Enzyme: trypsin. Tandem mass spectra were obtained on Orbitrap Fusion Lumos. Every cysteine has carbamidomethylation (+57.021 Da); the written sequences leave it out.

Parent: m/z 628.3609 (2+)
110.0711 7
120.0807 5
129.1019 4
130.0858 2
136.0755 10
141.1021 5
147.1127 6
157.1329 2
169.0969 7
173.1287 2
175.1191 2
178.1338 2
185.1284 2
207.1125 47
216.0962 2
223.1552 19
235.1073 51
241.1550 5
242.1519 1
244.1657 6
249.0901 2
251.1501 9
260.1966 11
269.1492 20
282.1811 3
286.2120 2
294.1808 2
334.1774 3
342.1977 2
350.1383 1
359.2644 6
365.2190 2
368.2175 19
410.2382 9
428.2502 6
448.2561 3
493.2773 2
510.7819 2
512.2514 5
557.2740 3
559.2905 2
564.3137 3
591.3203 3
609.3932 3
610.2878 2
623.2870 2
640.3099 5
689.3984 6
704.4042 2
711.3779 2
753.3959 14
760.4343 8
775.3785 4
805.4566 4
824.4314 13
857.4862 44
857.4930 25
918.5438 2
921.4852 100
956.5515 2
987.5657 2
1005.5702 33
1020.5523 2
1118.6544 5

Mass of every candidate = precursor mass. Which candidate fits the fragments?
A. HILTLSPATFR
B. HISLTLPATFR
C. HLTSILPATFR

Option B. Matching b and y ions: 5 for A, 8 for B and 6 for C.

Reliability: near certain
Interpreted peaks: 1005.5702: y9, 223.1552: a2, 251.1501: b2, 110.0711: immonium H, 1118.6544: y10, 120.0807: immonium F, 805.4566: y7, 591.3203: y5, 918.5438: y8, 175.1191: y1, 704.4042: y6, 987.5657: y9-H2O